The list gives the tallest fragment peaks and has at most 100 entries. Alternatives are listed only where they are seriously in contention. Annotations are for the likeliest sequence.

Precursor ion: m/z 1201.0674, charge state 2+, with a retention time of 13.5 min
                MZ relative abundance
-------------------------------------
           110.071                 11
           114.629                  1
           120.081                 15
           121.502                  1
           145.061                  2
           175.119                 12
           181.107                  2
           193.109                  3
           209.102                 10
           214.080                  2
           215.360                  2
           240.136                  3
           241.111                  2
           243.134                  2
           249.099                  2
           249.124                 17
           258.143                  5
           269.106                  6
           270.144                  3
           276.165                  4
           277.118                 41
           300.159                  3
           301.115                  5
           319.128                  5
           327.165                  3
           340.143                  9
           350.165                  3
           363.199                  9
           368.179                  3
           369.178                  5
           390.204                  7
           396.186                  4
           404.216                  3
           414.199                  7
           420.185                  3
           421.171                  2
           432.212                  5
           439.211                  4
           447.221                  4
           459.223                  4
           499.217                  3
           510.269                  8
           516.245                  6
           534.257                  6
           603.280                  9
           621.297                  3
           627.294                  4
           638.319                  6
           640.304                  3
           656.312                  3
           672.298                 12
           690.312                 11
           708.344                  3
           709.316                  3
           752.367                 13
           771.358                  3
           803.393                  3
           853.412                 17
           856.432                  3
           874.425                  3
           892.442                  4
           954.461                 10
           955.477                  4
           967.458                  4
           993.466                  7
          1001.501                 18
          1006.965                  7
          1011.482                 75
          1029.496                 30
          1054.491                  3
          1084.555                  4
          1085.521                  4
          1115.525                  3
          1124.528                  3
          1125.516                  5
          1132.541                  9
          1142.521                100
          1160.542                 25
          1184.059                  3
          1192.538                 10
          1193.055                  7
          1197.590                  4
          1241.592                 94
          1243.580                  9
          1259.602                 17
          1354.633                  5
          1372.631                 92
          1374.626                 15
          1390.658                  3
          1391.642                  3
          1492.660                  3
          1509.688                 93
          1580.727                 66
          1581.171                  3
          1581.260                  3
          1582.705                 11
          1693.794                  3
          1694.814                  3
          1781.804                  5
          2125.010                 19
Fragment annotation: 1142.521 (y10), 1241.592 (y11), 1509.688 (y13), 1372.631 (y12), 1011.482 (y9), 1580.727 (y14), 277.118 (b2), 1029.496 (b10), 1160.542 (b11), 2125.010 (y20), 1001.501 (a10), 853.412 (y7), 1259.602 (b12), 249.124 (a2), 120.081 (imm. F), 752.367 (y6), 175.119 (y1), 110.071 (imm. H), 690.312 (b7-H2O), 1192.538 (parent-NH3++), 209.102 (int. AH), 954.461 (y8), 603.280 (b6-H2O), 363.199 (y3), 340.143 (int. AHM), 1132.541 (a11), 510.269 (y4), 390.204 (b3), 993.466 (y9-H2O), 638.319 (y5), 516.245 (b5-H2O), 269.106 (int. HM), 534.257 (b5), 258.143 (int. LGS), 1354.633 (y12-H2O), 276.165 (y2), 439.211 (int. AHMV), 447.221 (b4), 892.442 (b9), 1054.491 (b20-H2O++), 1492.660 (y13-NH3), 1390.658 (b13), 803.393 (b8-H2O), 1124.528 (y10-H2O), 1693.794 (y15), 499.217 (int. HMVM), 874.425 (b9-H2O), 240.136 (int. LGS-H2O), 181.107 (int. AH-CO), 241.111 (int. HM-CO), 243.134 (int. EL), 145.061 (int. GS)
Ranked matches:
#1 FELGSSSIAHMVMGTTNQFSTR, probability 0.99
Formula: C102H161N29O34S2; Theoretical neutral mass: 2400.1202 Da; Precursor neutral mass: 2400.120 Da; Order not shown by the fragments: F1-E2

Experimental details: The peptides come from proteins digested with trypsin. Data acquired on Orbitrap Fusion Lumos.